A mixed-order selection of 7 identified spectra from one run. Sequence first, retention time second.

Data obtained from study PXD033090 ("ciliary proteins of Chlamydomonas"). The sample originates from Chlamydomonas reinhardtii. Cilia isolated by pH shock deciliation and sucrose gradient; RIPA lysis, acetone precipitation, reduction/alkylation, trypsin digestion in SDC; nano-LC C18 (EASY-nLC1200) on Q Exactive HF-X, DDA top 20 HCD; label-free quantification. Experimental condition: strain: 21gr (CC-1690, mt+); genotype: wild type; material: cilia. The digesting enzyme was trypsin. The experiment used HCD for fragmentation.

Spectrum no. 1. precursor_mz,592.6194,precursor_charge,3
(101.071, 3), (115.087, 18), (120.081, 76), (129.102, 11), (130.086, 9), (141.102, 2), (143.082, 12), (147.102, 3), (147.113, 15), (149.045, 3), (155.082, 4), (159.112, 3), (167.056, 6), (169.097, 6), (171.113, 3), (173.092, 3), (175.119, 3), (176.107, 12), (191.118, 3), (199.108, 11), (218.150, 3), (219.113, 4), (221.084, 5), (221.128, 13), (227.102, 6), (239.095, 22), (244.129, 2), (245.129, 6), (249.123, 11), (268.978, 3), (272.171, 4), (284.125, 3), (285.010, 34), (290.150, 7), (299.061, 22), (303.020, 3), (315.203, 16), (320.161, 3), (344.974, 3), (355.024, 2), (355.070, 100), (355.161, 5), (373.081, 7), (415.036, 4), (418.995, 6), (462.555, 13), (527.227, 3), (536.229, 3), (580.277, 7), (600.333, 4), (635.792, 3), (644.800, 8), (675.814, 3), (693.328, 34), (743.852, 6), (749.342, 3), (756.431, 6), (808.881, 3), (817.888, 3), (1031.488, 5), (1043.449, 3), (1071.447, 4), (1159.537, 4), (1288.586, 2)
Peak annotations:
mz,ion
101.071,immonium Q
115.087,a2
120.081,immonium F
129.102,y1-H2O
130.086,y1-NH3
143.082,b2
147.113,y1
218.150,y2
290.150,b3
315.203,y3
320.161,internal AFT
355.161,internal PEQ
580.277,y10²⁺
600.333,y6
635.792,y11-H2O²⁺
644.800,y11²⁺
693.328,y12²⁺
743.852,y13²⁺
756.431,y7
808.881,y14-NH3²⁺
1031.488,y9
1159.537,y10
1288.586,y11
Candidate peptides:
1. AAFTPEQC[+57.0215]DRPSTPAK, firm
tR = 23.7 min

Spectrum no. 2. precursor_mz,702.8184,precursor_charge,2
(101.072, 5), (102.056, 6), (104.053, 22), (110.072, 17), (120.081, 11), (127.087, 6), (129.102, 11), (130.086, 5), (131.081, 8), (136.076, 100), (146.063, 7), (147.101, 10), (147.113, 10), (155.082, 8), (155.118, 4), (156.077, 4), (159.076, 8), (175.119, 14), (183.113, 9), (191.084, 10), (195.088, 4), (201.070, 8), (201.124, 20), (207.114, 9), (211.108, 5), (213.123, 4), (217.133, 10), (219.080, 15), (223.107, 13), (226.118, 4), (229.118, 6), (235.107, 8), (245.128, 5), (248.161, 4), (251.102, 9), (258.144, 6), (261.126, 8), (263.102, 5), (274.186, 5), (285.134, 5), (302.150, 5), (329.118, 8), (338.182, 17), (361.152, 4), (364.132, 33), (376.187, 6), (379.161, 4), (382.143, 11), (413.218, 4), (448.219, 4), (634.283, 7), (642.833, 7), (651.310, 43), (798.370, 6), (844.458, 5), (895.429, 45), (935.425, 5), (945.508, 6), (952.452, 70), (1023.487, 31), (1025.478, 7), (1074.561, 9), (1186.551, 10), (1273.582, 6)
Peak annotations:
mz,ion
102.056,immonium E
104.053,immonium M
120.081,immonium F
127.087,internal GP-CO
136.076,immonium Y
155.082,internal GP
175.119,y1
191.084,a2
201.070,b2-H2O
207.114,internal YA-CO
217.133,internal PF-CO
219.080,b2
223.107,internal SY-CO
226.118,internal AGP
235.107,internal YA
245.128,internal PF
251.102,internal SY
302.150,internal GPF
338.182,y2
364.132,b3-H2O
379.161,internal SYAG
382.143,b3
448.219,y7²⁺
634.283,y5-NH3
651.310,y5
798.370,y6
895.429,y7
935.425,y8-NH3
952.452,y8
1023.487,y9
1186.551,y10
1273.582,y11
Candidate peptides:
1. MSYAGPFPSEYR, firm
tR = 88.1 min

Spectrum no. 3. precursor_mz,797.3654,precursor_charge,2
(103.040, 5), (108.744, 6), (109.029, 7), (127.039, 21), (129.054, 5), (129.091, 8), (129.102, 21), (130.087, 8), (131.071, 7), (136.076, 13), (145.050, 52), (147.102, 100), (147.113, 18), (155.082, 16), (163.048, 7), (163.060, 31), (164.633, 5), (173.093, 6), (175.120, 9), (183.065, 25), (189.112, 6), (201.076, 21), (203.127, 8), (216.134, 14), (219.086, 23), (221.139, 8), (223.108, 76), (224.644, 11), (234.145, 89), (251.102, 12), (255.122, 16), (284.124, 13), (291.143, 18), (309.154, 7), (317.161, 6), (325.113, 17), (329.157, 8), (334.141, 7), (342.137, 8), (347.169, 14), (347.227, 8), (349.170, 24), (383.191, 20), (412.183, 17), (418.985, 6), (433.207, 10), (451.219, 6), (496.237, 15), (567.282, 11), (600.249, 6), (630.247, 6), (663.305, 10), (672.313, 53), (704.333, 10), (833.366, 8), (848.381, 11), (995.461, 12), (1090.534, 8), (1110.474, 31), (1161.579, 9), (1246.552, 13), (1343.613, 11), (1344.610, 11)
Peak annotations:
mz,ion
129.102,y1-H2O
130.087,y1-NH3
136.076,immonium Y
147.113,y1
216.134,y2-H2O
223.108,a2
234.145,y2
251.102,b2
284.124,internal PGE
334.141,internal AFN[+0.9840]
349.170,y3
412.183,internal PGEQ
496.237,y4
567.282,y5
663.305,y12-H2O²⁺
672.313,y12²⁺
704.333,y6
833.366,y7
1246.552,y11
1343.613,y12
1344.610,y12 iso1
Candidate peptides:
1. SYPGEQVEHAFN[+0.9840]SK, firm
tR = 52.2 min

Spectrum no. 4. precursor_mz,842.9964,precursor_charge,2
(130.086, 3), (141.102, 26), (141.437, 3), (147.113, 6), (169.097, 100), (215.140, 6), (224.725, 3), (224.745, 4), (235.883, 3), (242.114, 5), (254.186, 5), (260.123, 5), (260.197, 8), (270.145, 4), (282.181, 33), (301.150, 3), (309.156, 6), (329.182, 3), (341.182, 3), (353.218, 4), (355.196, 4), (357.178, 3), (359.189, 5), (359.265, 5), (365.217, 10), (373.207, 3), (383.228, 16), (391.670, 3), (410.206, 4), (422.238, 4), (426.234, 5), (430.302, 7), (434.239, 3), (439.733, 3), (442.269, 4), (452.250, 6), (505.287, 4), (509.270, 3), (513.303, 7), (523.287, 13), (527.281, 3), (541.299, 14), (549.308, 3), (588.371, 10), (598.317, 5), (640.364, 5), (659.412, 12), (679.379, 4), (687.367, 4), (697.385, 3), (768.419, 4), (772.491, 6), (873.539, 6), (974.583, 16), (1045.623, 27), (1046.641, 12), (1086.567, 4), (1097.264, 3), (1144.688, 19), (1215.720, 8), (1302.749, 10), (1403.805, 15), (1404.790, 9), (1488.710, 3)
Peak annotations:
mz,ion
130.086,y1-NH3
141.102,a2
147.113,y1
169.097,b2
215.140,internal IT
242.114,internal TSA-H2O
254.186,a3
260.123,internal TSA
260.197,y2
282.181,b3
301.150,internal ASAA
329.182,internal SAVA
359.189,internal TSAV
359.265,y3
365.217,b4-H2O
373.207,internal AITS
383.228,b4
430.302,y4
452.250,b5-H2O
513.303,a6
523.287,b6-H2O
541.299,b6
588.371,y6
640.364,b7
659.412,y7
772.491,y8
873.539,y9
974.583,y10
1045.623,y11
1144.688,y12
1215.720,y13
1302.749,y14
1403.805,y15
Candidate peptides:
1. PAITSAVATTIASAAVIK, firm
tR = 114.6 min

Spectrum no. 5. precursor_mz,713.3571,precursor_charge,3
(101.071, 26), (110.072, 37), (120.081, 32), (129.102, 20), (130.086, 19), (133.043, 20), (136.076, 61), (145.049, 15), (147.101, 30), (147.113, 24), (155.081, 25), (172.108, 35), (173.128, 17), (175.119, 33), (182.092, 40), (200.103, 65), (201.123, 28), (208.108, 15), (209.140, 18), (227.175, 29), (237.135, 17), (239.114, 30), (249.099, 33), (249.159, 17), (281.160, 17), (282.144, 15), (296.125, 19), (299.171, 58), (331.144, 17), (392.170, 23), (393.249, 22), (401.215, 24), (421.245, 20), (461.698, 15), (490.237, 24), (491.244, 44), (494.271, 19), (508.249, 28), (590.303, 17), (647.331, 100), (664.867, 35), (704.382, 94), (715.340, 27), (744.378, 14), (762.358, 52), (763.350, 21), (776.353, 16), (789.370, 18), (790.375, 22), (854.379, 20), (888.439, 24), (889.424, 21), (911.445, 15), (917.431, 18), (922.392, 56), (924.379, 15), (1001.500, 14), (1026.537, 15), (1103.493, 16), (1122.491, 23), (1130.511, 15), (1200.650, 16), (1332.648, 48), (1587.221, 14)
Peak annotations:
mz,ion
101.071,a1
110.072,immonium H
133.043,immonium C(cam)
172.108,a2
173.128,internal TV-CO
175.119,y1
182.092,b2-H2O
200.103,b2
201.123,internal TV
239.114,internal TH
281.160,b3-H2O
282.144,b3-NH3
299.171,b3
392.170,y3
461.698,y8²⁺
491.244,y4
508.249,internal PATHT
590.303,y5
647.331,y6
762.358,y7
911.445,y17-H2O²⁺
922.392,y8
1122.491,y10
1332.648,y12
Candidate peptides:
1. QAVPATHTPLTVC[+57.0215]N[+0.9840]GVVGC[+57.0215]R, firm
tR = 83.8 min

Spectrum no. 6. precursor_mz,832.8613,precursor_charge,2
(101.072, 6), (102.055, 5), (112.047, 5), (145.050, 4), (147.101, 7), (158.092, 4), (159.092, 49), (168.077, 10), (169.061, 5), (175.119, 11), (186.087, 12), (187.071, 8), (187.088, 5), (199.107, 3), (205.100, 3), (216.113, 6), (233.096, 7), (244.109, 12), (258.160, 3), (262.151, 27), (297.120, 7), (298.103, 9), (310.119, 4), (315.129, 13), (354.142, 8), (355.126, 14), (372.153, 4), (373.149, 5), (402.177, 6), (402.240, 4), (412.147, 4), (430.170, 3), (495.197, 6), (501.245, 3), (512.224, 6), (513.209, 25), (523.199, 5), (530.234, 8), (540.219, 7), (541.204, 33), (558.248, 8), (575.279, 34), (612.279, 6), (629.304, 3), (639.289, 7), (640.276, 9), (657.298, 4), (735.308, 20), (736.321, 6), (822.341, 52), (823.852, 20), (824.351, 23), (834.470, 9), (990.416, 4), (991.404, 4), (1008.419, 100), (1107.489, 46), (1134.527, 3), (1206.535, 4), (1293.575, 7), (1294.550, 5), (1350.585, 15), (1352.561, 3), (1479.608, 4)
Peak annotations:
mz,ion
101.072,a1
102.055,immonium E
158.092,a2
159.092,immonium W
168.077,b2-H2O
169.061,b2-NH3
175.119,y1
186.087,b2
187.071,internal GE
216.113,internal GW-CO
244.109,internal GW
262.151,y2
297.120,b3-H2O
298.103,b3-NH3
315.129,b3
354.142,b4-H2O
355.126,b4-NH3
372.153,b4
373.149,internal EGW
430.170,internal GEGW
540.219,b5-H2O
541.204,b5-NH3
558.248,y5-NH3
575.279,y5
629.304,a6
639.289,b6-H2O
640.276,b6-NH3
657.298,b6
735.308,y6
822.341,y7
823.852,parent-H2O²⁺
824.351,parent-NH3²⁺
990.416,y8-H2O
1008.419,y8
1107.489,y9
1293.575,y10
1350.585,y11
Candidate peptides:
1. QGEGWVWSC[+57.0215]PSESR, firm
tR = 84.9 min

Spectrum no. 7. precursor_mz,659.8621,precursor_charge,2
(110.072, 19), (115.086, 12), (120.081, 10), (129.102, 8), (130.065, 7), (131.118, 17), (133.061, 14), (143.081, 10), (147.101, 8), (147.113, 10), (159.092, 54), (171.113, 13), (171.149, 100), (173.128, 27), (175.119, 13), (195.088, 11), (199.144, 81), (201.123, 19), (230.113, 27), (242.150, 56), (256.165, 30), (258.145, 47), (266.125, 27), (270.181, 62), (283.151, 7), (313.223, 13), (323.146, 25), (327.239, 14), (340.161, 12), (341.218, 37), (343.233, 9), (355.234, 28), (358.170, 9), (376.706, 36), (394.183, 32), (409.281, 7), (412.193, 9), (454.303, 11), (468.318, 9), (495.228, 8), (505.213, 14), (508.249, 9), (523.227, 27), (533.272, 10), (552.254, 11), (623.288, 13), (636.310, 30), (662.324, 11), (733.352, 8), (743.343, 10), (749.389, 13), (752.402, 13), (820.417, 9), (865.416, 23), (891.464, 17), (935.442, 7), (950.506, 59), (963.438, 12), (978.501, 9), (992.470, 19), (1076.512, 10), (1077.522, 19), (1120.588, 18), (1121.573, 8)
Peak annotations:
mz,ion
110.072,immonium H
133.061,y1
171.149,a2
199.144,b2
230.113,y2
242.150,internal VAA
256.165,internal AAL
266.125,internal AGH
270.181,b3
313.223,a4
323.146,internal GHQ
340.161,y3-H2O
341.218,b4
355.234,internal VAAL
358.170,y3
394.183,internal AGHQ
454.303,b5
495.228,y4
552.254,y5
623.288,y6
865.416,y8
978.501,y9
Candidate peptides:
1. VVAALLEAGHQPN, firm
tR = 69.7 min